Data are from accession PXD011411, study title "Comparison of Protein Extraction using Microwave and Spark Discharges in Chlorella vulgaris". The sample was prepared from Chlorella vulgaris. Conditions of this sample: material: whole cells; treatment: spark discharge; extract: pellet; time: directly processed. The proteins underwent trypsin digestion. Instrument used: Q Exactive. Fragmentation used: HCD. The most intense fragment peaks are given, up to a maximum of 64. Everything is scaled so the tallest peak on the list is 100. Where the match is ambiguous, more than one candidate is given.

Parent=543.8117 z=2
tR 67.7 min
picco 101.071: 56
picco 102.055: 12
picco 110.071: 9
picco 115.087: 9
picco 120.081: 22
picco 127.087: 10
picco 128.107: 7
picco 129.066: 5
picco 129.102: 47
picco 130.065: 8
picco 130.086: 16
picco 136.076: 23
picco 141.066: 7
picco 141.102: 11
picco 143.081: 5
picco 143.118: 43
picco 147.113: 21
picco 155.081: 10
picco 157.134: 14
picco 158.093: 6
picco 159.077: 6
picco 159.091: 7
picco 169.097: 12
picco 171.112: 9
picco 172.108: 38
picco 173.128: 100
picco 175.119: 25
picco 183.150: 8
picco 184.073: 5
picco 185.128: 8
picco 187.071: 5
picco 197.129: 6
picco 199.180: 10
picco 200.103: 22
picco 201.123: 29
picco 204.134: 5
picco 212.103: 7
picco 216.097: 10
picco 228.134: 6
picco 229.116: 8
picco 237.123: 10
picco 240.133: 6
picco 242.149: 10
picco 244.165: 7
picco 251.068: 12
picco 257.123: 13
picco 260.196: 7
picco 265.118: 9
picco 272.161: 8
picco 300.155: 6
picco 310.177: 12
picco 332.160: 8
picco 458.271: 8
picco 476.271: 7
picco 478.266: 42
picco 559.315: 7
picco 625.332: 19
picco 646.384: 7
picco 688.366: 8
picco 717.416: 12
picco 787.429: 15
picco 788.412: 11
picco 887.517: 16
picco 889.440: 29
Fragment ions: y1 = 147.113; y2 = 260.196; y4 = 476.271; y7 = 717.416; y9 = 887.517; b1 = 129.066; b2 = 200.103; b3 = 257.123; y1-H2O = 129.102; y1-NH3 = 130.086; a1 = 101.071; a2 = 172.108; int. AGL = 242.149; int. AVE = 300.155; immonium E = 102.055
Top hit: (+57.02)-AAGLAAVESLK
Estimated probability: 80%
Lower-ranked matches: none found
Neutral mass: 1085.609 Da